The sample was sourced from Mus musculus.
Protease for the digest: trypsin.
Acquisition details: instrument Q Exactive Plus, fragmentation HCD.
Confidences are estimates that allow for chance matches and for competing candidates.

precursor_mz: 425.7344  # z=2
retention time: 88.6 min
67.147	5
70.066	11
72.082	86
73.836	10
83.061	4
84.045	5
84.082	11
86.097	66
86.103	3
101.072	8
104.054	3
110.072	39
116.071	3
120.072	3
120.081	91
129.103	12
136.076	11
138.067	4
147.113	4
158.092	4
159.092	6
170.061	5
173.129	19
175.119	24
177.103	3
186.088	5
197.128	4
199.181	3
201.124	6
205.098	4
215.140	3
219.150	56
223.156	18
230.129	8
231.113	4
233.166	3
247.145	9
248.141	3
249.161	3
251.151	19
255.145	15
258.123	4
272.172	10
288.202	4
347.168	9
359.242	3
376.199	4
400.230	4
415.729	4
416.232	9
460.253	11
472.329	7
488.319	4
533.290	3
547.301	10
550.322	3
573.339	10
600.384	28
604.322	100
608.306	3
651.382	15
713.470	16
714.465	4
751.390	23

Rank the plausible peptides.
VFGFQPR
Chance of being right: 99%

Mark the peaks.
y1 (175.119); y2 (272.172); y3 (400.230); y4 (547.301); y5 (604.322); y6 (751.390); y6 2+ (376.199); b2 (247.145); y1-NH3 (158.092); y2-NH3 (255.145); a2 (219.150); internal FG-CO (177.103); internal FG (205.098); Imm-P (70.066); Imm-V (72.082); Imm-Q-NH3 (84.045); Imm-Q (101.072); Imm-F (120.081)

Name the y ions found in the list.
y1, y2, y3, y4, y5 and y6.

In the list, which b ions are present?
b2.